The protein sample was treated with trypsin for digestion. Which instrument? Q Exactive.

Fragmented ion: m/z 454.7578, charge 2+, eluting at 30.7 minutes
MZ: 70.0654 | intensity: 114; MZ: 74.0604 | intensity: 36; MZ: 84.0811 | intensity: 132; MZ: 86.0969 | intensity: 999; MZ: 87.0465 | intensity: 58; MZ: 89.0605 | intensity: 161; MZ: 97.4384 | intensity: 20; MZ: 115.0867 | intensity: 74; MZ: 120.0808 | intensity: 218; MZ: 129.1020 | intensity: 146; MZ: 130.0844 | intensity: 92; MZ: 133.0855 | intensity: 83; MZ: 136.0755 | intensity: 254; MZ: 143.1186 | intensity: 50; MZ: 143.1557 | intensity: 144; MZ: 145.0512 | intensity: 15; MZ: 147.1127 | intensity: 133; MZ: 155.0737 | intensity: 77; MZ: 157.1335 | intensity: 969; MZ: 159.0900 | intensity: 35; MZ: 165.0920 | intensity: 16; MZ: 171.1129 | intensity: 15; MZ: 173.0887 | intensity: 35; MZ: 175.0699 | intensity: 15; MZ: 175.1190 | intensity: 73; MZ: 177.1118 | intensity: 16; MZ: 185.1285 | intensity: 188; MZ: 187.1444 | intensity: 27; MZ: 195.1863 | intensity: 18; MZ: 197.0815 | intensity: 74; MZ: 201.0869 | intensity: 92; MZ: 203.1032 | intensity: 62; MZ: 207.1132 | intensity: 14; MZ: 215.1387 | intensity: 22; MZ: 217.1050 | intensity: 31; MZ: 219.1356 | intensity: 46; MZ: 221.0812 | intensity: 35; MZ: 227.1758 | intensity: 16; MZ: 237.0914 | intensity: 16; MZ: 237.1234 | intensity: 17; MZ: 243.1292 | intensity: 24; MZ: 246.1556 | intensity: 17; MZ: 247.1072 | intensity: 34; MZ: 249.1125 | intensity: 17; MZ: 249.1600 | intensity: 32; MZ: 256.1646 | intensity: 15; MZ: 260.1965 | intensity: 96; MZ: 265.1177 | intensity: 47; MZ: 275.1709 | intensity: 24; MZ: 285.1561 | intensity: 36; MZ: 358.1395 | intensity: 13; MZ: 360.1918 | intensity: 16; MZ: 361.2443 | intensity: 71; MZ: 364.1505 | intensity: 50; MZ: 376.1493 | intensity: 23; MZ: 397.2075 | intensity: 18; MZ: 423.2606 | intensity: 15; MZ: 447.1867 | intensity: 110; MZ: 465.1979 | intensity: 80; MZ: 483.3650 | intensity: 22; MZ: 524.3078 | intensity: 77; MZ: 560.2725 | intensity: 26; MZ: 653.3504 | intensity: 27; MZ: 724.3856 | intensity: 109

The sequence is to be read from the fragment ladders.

The uncharged mass of the precursor at m/z 454.7578 (2+) is 907.501 Da.

y-ion series, C-terminus onward, starting at 19.018 (water plus a proton):
y1 147.1127: +128.0949 = K
y2 260.1965: +113.0838 = L/I
y3 361.2443: +101.0478 = T
y4 524.3078: +163.0635 = Y
y5 653.3504: +129.0426 = E
y6 724.3856: +71.0352 = A
Whole peptide (MH+) minus the last y ion: 184.12 = a gap consistent with A + L/I

b series, read from the N-terminus, starting from a proton (1.007):
b2 185.1285: +184.1212 = a gap consistent with A + L/I
b3 256.1646: +71.0361 = A

Sequence with mass gaps: (184.1212 Da)AEYTLK. Each L may be isoleucine.

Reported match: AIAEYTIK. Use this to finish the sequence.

184.1212 = AI (calculated 184.121)
The peptide's calculated mass is 907.501 Da.

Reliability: 99%
Explained peaks: y1+ at 147.1127; y2+ at 260.1965; y3+ at 361.2443; y4+ at 524.3078; y5+ at 653.3504; y6+ at 724.3856; b2+ at 185.1285; b3+ at 256.1646; y1-H2O+ at 129.1020; y1-NH3+ at 130.0844; a2+ at 157.1335; int. TI-CO at 187.1444; int. AE at 201.0869; int. TI at 215.1387; int. YT-CO at 237.1234; int. YT-H2O at 247.1072; int. YT at 265.1177; int. AEY at 364.1505; int. AEYT at 465.1979; imm T at 74.0604; imm K-NH3 at 84.0811; imm L/I at 86.0969; imm Y at 136.0755